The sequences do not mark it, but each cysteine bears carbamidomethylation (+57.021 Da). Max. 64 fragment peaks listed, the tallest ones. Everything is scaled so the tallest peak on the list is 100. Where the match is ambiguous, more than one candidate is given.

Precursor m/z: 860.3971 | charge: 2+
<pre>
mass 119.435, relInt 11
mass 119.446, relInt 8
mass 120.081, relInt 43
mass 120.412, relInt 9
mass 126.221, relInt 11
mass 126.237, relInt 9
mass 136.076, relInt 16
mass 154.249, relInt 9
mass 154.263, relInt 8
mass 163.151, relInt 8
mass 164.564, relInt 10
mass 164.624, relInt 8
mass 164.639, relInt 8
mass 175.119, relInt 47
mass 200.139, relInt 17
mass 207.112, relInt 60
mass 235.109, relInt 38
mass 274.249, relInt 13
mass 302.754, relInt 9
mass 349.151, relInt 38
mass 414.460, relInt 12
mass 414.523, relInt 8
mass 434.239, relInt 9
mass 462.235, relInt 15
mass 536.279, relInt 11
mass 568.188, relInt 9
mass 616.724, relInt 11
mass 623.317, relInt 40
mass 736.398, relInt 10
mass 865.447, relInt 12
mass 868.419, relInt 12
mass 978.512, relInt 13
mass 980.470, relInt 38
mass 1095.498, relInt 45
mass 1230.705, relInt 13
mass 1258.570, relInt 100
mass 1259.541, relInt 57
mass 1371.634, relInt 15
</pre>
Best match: SFNLYDDELSFVDR, probability 99%
Modifications: none
Calculated mass: 1718.7788 Da
Mass error: +0.5 ppm
Explained intensity: 66%
Bonds covered: 10 of 13
Source protein: Protein farnesyltransferase/geranylgeranyltransferase type-1 subunit alpha (Fnta, Q9VR31)
Protein positions: 165-178
Protein's organism: Drosophila melanogaster
Residues the ladder does not order: S1-F2, F11-D13
Annotation: 175.119 is y1 | 536.279 is y4 | 623.317 is y5 | 736.398 is y6 | 865.447 is y7 | 980.470 is y8 | 1095.498 is y9 | 1258.570 is y10 | 1371.634 is y11 | 235.109 is b2 | 349.151 is b3 | 462.235 is b4 | 207.112 is a2 | 434.239 is a4 | 120.081 is F immonium | 136.076 is Y immonium

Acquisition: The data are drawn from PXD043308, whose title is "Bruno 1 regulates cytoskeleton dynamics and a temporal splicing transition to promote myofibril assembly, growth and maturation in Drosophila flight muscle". The sample originates from Drosophila melanogaster. Sample conditions: material: flight muscle. Digestion was done with trypsin. The peptide ions were fragmented by HCD; the mass spectrometer was Q Exactive HF.